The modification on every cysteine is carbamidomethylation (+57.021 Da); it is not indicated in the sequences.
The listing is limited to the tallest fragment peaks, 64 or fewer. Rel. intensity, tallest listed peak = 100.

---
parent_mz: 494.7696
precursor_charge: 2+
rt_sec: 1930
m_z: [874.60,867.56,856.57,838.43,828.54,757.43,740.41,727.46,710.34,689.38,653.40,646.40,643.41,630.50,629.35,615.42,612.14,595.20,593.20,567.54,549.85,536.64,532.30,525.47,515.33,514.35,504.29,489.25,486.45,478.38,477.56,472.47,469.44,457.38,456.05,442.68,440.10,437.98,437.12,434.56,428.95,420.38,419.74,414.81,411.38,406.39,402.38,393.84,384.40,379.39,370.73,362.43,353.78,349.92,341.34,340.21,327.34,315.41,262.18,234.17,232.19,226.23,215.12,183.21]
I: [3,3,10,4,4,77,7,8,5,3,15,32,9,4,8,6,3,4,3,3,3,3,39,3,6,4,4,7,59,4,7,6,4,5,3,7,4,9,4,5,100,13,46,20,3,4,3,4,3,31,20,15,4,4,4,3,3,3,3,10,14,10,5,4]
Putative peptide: NFRNPKVN (0.95)
Molecular formula: C43H69N15O12; Calculated monoisotopic mass: 987.5250 Da; Protein match: phosphopyruvate hydratase (LOC110073260, A0A6J0SSP7); Taxon: Pogona vitticeps; Observed mass: 987.525 Da; Residues the ladder does not order: R3-N4
Peaks accounted for: y2-NH3 215.12, y2 232.19, a2 234.17, b2 262.18, b6²⁺ 379.39, b7²⁺ 428.95, y7²⁺ 437.98, y4 457.38, a4 504.29, b4-H2O 514.35, b4-NH3 515.33, b4 532.30, b5 629.35, b5+i 630.50, y6 727.46, b6-NH3 740.41, b6 757.43, a7 828.54, b7-H2O 838.43, b7 856.57, y7 874.60

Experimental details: The sample comes from Pogona vitticeps. The sample was digested using trypsin. The mass spectrometer used for acquisition was Orbitrap Fusion Lumos. Fragments were measured at unit resolution, so match them within 0.5 m/z.